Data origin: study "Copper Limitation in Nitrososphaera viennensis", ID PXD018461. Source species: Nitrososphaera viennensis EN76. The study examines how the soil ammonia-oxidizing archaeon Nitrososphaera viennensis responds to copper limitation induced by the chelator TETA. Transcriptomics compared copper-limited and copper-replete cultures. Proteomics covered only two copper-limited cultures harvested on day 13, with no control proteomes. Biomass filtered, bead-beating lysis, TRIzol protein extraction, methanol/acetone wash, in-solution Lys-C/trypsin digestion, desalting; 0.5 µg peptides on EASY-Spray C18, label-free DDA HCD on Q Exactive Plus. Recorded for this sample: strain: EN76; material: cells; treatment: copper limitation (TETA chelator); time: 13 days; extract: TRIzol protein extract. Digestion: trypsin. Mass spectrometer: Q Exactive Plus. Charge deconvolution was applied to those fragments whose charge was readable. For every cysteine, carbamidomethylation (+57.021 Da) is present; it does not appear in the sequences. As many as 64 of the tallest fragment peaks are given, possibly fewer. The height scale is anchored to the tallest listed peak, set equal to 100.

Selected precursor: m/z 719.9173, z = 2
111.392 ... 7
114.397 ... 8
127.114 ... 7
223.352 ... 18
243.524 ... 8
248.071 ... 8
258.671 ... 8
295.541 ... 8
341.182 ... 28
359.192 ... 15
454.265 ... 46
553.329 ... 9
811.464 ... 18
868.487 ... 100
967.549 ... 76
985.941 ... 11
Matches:
1) GTVTIVGPDAPVGKK (0.90)
Chemical formula: C64H111N17O20; Error: +0.6 ppm; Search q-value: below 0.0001
Matched peaks:
| m/z | ion |
|---|---|
| 811.464 | y8+ |
| 868.487 | y9+ |
| 967.549 | y10+ |
| 359.192 | b4+ |
| 341.182 | b4-H2O+ |
| 454.265 | b5-H2O+ |
| 553.329 | b6-H2O+ |